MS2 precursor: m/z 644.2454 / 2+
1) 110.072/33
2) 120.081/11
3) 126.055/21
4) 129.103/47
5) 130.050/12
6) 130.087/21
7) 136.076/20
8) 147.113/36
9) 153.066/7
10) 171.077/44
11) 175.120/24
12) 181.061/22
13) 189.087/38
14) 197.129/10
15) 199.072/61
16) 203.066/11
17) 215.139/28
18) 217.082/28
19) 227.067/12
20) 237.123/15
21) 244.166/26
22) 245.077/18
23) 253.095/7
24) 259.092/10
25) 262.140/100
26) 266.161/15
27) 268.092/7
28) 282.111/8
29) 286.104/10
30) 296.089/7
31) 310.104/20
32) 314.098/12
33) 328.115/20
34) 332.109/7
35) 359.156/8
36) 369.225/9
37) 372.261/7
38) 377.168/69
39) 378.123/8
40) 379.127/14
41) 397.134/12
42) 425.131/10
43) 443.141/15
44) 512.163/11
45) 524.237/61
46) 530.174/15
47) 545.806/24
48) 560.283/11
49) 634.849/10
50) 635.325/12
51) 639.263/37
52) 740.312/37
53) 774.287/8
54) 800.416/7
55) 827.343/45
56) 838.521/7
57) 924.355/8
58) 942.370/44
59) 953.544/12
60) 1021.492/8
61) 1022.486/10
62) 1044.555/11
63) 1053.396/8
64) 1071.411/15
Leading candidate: ESEDSTDFN[Deamidated]DK
Assignment confidence: 99%
Modified residues: deamidation on N9
Chemical formula: C51H74N12O27
Calculated mass: 1286.4786 Da
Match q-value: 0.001
Protein: Small ribosomal subunit protein uS2m (MRPS2, Q9Y399)
Location: 51-61
Residues whose order the peaks leave open: E1-S2
Assignments: 120.081 imm F, 129.103 y1-H2O, 130.087 y1-NH3, 147.113 y1, 189.087 a2, 199.072 b2-H2O, 203.066 DS internal, 217.082 b2, 227.067 ED-H2O internal, 245.077 ED internal, 262.140 y2, 314.098 SED-H2O internal, 328.115 b3-H2O, 332.109 SED internal, 359.156 y3-H2O, 377.168 y3, 443.141 b4-H2O, 524.237 y4, 530.174 b5-H2O, 639.263 y5, 740.312 y6, 827.343 y7, 924.355 y8-H2O, 942.370 y8, 1053.396 y9-H2O, 1071.411 y9

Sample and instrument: Origin (species): Homo sapiens. Conditions of this sample: strain: HEK293T; material: cells; treatment: bait: NME4. Proteins were subjected to digestion with trypsin. The mass spectrometer used was Q Exactive HF, with HCD as the fragmentation method.